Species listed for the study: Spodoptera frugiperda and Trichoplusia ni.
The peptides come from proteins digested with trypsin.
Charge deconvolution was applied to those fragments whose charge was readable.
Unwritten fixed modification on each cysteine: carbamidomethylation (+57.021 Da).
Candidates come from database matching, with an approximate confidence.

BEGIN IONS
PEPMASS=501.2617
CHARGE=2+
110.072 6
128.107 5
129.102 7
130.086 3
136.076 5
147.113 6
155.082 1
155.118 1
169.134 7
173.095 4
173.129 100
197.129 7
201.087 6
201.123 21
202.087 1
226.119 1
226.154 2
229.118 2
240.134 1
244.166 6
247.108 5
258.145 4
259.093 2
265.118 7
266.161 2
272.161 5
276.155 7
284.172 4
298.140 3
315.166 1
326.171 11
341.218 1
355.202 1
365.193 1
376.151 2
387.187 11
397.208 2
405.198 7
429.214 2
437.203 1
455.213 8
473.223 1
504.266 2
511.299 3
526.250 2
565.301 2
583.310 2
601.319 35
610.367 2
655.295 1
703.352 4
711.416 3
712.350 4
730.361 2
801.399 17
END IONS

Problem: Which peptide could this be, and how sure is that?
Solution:
1. SIAEPVEEK 99%

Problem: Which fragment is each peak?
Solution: 173.129 a2; 601.319 y5; 201.123 b2; 801.399 y7; 387.187 y3-H2O; 326.171 int EPV; 455.213 int EPVE; 129.102 y1-H2O; 169.134 int PV-CO; 197.129 int PV; 405.198 y3; 276.155 y2; 147.113 y1; 201.087 int AE; 244.166 a3; 272.161 b3; 258.145 y2-H2O; 712.350 y6-H2O; 130.086 y1-NH3; 298.140 int AEP; 504.266 y4; 583.310 y5-H2O; 730.361 y6; 259.093 int EE; 229.118 int VE; 397.208 int AEPV